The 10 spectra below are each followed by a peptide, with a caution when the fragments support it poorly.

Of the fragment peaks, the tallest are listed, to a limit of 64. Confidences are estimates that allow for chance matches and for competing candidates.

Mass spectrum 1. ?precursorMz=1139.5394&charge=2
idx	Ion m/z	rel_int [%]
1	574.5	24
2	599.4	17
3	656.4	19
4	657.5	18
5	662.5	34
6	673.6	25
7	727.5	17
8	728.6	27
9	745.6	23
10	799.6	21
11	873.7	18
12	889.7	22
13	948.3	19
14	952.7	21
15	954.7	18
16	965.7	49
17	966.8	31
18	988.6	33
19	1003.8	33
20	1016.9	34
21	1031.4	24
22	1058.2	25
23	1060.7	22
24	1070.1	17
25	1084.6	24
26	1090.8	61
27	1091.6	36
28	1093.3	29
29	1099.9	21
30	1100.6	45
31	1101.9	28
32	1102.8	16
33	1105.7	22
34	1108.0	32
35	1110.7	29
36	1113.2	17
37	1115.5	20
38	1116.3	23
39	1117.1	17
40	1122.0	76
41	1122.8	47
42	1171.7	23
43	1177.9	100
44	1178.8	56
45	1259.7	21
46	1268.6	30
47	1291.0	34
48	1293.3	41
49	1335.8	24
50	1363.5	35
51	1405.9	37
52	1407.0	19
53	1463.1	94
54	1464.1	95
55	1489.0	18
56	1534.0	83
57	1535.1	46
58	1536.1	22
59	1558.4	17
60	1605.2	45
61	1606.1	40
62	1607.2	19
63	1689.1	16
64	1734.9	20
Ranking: {"SLENTEAAGDLSSNTDVQEAVK": 0.99}
Bond coverage: 11 of 21
Fragment ions: 574.5 is y5 | 673.6 is y6 | 728.6 is b7-NH3 | 745.6 is b7 | 799.6 is b8-NH3 | 873.7 is b9 | 889.7 is y8 | 988.6 is b10 | 1003.8 is y9 | 1090.8 is y10 | 1091.6 is y10 iso1 | 1101.9 is b11 | 1102.8 is b11 iso1 | 1171.7 is b12-NH3 | 1177.9 is y11 | 1178.8 is y11 iso1 | 1291.0 is y12 | 1405.9 is y13 | 1407.0 is y13 iso1 | 1463.1 is y14 | 1464.1 is y14 iso1 | 1534.0 is y15 | 1535.1 is y15 iso1 | 1605.2 is y16 | 1606.1 is y16 iso1

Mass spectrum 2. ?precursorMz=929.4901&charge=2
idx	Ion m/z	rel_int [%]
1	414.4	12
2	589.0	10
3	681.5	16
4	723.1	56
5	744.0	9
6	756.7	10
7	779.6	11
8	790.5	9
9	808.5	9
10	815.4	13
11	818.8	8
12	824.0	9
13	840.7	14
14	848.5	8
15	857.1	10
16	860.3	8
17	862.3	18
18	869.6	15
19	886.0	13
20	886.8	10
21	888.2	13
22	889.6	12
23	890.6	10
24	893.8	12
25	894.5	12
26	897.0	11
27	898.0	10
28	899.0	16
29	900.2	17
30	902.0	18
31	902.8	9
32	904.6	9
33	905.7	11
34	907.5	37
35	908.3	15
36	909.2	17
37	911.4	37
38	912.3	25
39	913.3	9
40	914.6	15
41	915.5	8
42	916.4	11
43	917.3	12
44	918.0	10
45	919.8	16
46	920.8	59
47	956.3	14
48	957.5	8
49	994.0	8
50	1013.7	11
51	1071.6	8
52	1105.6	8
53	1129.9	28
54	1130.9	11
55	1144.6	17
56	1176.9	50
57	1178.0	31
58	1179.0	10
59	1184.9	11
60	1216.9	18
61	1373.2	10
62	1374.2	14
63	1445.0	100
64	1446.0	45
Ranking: {"QTALPMSPLESLASSAVR": 0.90}
Bond coverage: 7 of 17
Fragment ions: 414.4 is b4 | 723.1 is y14++ | 779.6 is y15++ | 790.5 is y8 | 815.4 is y16++ | 919.8 is y9 | 920.8 is p-H2O++ | 1129.9 is y11 | 1130.9 is y11 iso1 | 1216.9 is y12 | 1445.0 is y14 | 1446.0 is y14 iso1

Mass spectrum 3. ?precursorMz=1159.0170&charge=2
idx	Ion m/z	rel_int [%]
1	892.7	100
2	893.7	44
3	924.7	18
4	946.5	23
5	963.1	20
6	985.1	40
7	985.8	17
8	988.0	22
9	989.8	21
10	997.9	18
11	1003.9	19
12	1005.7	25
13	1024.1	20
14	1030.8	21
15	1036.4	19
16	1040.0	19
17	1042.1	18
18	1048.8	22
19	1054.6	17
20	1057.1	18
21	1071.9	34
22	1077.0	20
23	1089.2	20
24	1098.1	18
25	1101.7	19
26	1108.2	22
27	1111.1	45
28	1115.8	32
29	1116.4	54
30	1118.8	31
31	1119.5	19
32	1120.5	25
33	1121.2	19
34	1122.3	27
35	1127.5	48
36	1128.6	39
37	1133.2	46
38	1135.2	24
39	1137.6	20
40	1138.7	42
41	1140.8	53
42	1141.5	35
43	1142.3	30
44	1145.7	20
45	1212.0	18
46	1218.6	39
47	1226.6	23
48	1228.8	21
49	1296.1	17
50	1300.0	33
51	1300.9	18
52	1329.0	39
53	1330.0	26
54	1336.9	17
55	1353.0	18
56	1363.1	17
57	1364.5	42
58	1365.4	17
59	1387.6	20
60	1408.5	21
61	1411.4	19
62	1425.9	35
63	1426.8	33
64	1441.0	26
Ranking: {"WGM[Oxidation]GEVDNIFM[Oxidation]IPGYDVEGR": 0.60}
Fragment ions: 892.7 is y8 | 893.7 is y8 iso1 | 1005.7 is y9 | 1300.0 is y11 | 1300.9 is y11 iso1 | 1425.9 is b12 | 1426.8 is b12 iso1

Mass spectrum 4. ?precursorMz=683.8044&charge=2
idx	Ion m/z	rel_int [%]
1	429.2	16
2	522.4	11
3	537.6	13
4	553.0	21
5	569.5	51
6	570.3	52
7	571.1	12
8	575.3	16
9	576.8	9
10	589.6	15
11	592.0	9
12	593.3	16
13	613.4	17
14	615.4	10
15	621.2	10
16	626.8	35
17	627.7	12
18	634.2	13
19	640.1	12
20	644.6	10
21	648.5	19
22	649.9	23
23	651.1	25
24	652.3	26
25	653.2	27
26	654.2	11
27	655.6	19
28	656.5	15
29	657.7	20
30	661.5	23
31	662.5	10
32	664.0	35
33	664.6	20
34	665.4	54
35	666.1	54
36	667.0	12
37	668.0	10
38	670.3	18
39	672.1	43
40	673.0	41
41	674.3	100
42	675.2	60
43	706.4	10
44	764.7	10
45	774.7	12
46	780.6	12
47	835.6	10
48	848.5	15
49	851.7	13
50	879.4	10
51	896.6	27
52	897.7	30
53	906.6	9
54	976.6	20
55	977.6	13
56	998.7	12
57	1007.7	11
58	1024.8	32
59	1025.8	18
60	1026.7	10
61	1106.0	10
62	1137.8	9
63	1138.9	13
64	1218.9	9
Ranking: {"[Acetyl]-M[Oxidation]M[Oxidation]NAAAQALDEK": 0.90}
Bond coverage: 4 of 11
Fragment ions: 522.4 is b4 | 575.3 is y5 or b5-H2O | 589.6 is y11++ | 593.3 is b5 | 774.7 is y7 | 976.6 is b9 | 977.6 is b9 iso1

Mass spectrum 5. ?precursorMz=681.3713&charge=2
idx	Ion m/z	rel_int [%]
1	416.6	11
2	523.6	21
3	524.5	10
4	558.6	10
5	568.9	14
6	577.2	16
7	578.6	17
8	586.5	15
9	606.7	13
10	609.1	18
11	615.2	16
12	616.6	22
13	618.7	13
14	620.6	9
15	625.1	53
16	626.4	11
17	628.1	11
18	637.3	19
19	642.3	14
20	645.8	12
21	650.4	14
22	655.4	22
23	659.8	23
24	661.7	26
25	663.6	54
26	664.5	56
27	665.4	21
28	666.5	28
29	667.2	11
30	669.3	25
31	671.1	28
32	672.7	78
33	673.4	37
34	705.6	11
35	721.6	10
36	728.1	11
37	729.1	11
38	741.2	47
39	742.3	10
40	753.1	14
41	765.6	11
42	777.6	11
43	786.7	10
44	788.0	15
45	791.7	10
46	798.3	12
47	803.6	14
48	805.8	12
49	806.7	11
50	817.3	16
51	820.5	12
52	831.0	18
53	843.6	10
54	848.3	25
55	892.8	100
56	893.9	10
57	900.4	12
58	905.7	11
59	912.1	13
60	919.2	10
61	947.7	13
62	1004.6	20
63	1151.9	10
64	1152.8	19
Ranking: {"LPFGAAQVGQAFR": 0.90}
Bond coverage: 3 of 12
Fragment ions: 625.1 is y12++ | 672.7 is p-H2O++ | 947.7 is y9 | 1004.6 is y10

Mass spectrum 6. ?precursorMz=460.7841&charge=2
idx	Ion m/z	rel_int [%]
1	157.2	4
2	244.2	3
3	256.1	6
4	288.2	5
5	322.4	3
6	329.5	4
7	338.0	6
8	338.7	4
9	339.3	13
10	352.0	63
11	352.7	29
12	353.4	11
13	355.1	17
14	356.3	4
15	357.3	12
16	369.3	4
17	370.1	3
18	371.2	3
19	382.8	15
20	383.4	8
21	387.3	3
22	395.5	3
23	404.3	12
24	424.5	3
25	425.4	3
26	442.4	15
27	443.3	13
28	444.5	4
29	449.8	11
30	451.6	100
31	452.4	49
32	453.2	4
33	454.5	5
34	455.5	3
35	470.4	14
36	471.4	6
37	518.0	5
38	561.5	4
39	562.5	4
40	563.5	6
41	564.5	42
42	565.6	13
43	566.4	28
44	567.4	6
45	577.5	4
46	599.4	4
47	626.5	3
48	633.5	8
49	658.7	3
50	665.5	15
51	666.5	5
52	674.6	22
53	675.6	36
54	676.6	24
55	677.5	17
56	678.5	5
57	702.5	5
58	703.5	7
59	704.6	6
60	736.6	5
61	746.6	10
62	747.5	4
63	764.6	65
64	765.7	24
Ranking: {"GVSLIYLR": 0.98}
Bond coverage: 6 of 7
Fragment ions: 244.2 is b3 | 339.3 is b4-H2O or y5++ | 357.3 is b4 | 382.8 is y6++ | 442.4 is a5 | 470.4 is b5 | 471.4 is b5 iso1 | 564.5 is y4 | 565.6 is y4 iso1 | 633.5 is b6 | 677.5 is y5 | 678.5 is y5 iso1 | 746.6 is b7 | 764.6 is y6 | 765.7 is y6 iso1

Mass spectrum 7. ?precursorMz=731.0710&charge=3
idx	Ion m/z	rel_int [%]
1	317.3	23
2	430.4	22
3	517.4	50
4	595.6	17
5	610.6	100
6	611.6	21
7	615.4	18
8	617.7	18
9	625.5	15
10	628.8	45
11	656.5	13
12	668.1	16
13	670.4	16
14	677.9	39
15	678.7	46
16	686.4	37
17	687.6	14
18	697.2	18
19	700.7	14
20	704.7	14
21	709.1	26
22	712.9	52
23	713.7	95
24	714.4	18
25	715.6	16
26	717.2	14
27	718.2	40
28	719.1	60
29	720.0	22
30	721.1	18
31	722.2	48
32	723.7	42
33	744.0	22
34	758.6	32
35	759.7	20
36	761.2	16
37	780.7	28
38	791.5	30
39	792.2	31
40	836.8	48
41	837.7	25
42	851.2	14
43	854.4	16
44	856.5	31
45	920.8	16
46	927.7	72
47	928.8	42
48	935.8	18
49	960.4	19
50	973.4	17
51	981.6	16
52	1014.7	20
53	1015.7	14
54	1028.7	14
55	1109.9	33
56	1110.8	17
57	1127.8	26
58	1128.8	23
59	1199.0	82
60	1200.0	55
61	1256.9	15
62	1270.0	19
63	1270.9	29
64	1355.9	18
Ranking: {"DQLDSALEGVDLVIIPAGIPR": 0.90}
Bond coverage: 5 of 20
Source protein: Malate dehydrogenase (MDH1-1, D8RHW2)
Location: 96-116
Taxon: Selaginella moellendorffii
Fragment ions: 610.6 is y6 | 611.6 is y6 iso1 | 628.8 is b12++ | 678.7 is b13++ | 723.7 is y7 | 791.5 is b15++ | 836.8 is y8 | 837.7 is y8 iso1 | 935.8 is y9 | 1028.7 is b10 | 1256.9 is b12 | 1355.9 is b13

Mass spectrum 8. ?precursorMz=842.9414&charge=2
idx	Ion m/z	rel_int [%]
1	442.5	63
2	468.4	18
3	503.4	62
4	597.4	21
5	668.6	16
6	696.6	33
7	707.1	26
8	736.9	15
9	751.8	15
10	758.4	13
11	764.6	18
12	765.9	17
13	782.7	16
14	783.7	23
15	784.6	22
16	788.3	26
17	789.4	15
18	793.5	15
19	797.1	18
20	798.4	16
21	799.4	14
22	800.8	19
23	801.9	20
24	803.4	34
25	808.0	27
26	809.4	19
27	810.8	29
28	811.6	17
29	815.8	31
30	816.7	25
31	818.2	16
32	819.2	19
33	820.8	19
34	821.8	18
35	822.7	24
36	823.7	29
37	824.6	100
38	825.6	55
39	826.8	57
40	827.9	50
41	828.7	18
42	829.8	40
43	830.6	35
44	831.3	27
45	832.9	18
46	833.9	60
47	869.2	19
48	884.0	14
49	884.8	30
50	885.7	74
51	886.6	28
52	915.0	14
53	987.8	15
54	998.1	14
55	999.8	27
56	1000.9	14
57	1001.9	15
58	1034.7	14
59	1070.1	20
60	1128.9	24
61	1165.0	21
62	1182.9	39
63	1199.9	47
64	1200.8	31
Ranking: {"TLATVAENPDGLPTASK": 0.90}
Bond coverage: 5 of 16
Fragment ions: 468.4 is b5-H2O | 503.4 is y5 | 668.6 is b7-H2O | 782.7 is b8-H2O | 783.7 is b8-NH3 or y16-H2O++ | 800.8 is b8 | 833.9 is p-H2O++ | 885.7 is y9 | 886.6 is y9 iso1 | 999.8 is y10 | 1000.9 is y10 iso1 | 1128.9 is y11 | 1182.9 is b12 | 1199.9 is y12 | 1200.8 is y12 iso1

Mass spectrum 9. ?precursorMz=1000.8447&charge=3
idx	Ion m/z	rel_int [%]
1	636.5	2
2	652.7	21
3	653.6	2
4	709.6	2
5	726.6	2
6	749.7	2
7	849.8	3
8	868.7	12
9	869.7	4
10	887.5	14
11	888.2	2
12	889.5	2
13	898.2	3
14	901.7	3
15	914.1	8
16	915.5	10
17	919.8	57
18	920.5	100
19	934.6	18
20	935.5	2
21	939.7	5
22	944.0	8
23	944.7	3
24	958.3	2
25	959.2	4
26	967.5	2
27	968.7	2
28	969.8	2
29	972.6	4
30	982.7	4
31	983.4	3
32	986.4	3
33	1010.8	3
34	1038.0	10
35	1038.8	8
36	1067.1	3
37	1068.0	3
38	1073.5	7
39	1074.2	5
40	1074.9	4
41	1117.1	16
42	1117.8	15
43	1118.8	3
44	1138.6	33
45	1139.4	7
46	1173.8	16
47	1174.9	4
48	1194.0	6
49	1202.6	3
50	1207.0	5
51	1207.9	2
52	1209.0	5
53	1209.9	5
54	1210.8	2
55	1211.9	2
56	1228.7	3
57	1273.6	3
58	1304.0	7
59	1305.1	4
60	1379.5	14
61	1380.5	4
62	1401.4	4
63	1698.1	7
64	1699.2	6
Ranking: {"SLGPNEQPYELPKDEPPVAAPAPVVEEK": 0.90}
Bond coverage: 10 of 27
Fragment ions: 652.7 is y13++ | 709.6 is b7-NH3 | 726.6 is b7 | 849.8 is b15++ | 868.7 is y8 | 869.7 is y8 iso1 | 887.5 is y17++ | 898.2 is b16++ | 915.5 is y25+++ | 934.6 is y26+++ or y18-H2O++ | 939.7 is y9 | 944.0 is y18++ | 968.7 is b9-H2O | 1010.8 is y10 | 1202.6 is y22++ | 1207.0 is y12 | 1207.9 is y12 iso1 | 1228.7 is b11 | 1304.0 is y13 | 1305.1 is y13 iso1 | 1698.1 is b15 | 1699.2 is b15 iso1

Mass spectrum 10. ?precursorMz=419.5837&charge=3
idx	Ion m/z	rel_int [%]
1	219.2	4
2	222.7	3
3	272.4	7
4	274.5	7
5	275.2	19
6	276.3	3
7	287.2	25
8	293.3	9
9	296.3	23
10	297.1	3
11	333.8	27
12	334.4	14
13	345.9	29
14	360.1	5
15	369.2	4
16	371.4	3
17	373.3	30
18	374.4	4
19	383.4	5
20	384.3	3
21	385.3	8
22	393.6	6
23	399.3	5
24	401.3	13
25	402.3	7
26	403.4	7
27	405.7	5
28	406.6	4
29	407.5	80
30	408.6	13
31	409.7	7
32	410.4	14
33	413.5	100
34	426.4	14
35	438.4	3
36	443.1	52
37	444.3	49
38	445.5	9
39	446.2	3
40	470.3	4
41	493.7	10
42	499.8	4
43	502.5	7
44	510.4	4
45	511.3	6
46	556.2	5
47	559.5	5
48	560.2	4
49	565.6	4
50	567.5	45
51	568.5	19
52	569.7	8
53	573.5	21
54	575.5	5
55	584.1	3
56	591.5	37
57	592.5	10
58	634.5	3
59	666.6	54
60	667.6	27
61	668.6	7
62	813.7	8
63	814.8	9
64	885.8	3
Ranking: {"KVPLEVFATPR": 0.99}
Bond coverage: 6 of 10
Fragment ions: 272.4 is y2 | 296.3 is y5++ | 333.8 is b6++ | 345.9 is y6++ | 373.3 is y3 | 374.4 is y3 iso1 | 401.3 is y7-H2O++ | 407.5 is b7++ | 410.4 is y7++ | 426.4 is y4-H2O | 438.4 is b4 | 443.1 is b8++ | 444.3 is y4 | 445.5 is y4 iso1 | 493.7 is b9++ | 567.5 is b5 | 568.5 is b5 iso1 | 591.5 is y5 | 592.5 is y5 iso1 | 666.6 is b6 | 667.6 is b6 iso1 | 813.7 is b7

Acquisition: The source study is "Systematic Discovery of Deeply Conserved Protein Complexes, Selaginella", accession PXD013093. The analysed material came from Selaginella moellendorffii. Co-fractionation mass spectrometry of a native protein extract from the spike moss Selaginella moellendorffii to discover conserved protein complexes. One extract from green tissue was separated by size exclusion chromatography and by a triple-column ion exchange series, and each fraction was analysed by LC-MS/MS. Proteins were subjected to digestion with trypsin. Acquisition instrument: Orbitrap Fusion Lumos. The fragment scans are low resolution (about ±0.5 m/z).